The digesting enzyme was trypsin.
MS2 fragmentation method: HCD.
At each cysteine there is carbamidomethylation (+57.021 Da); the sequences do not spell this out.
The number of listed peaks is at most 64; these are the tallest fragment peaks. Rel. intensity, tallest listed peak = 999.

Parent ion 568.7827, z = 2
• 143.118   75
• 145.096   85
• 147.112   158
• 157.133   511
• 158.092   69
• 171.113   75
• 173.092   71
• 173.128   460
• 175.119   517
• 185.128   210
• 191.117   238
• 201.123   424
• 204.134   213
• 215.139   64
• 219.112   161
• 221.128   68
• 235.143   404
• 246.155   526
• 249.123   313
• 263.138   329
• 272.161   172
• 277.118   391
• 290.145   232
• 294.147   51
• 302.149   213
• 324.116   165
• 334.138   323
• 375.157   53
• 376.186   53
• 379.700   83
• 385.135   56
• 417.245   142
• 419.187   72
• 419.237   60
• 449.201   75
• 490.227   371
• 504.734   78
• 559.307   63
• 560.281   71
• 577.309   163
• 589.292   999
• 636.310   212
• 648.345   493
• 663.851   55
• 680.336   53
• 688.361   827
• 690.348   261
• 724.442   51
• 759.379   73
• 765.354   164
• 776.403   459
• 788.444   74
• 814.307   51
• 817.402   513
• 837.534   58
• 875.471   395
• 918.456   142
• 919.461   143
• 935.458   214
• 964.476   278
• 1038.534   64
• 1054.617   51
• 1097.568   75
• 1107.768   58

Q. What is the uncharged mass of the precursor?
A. It comes to 1135.551 Da, via (m/z − 1.00728) × 2.

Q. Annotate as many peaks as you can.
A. y1 (175.119) | y2 (290.145) | y3 (419.187) | y4 (490.227) | y5 (589.292) | y6 (688.361) | y7 (817.402) | y8 (964.476) | b2 (173.092) | b4 (449.201) | y1-17 (158.092) | b3-18 (302.149) | a2 (145.096) | int. FEV (376.186)

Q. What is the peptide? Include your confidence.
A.
  ATFEVVAEDR | almost certain, 99%

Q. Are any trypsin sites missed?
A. No, none.

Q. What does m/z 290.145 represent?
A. The peak at m/z 290.145 is assigned to y2, which represents the last 2 residues (DR), charge 1+.